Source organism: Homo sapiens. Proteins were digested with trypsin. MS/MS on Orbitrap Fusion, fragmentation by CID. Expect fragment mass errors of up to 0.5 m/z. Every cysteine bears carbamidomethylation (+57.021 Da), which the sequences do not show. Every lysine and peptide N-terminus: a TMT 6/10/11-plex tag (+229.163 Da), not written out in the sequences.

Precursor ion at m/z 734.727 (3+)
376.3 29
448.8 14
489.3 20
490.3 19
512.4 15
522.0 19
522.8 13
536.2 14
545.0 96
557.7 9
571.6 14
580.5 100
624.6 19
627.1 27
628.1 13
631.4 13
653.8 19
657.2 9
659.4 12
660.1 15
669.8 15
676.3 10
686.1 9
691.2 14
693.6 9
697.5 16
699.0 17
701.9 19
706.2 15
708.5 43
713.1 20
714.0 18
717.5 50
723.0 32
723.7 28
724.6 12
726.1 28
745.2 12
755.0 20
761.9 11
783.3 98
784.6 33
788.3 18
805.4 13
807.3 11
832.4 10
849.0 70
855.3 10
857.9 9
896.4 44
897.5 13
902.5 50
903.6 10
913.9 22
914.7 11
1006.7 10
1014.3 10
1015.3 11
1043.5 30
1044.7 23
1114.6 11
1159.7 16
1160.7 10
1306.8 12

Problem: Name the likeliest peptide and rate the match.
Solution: AFLGGLNWAFIGVDEAHR [near certain]

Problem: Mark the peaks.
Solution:
448.8: y8 2+
545.0: b8 2+
557.7: y10 2+
580.5: b9 2+
653.8: b10 2+
783.3: y7
788.3: b13 2+ or b6
896.4: y8
897.5: y8 isotope
902.5: b7
903.6: b7 isotope
1043.5: y9
1044.7: y9 isotope
1114.6: y10
1159.7: b9
1160.7: b9 isotope
1306.8: b10

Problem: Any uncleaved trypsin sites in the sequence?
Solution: There are none.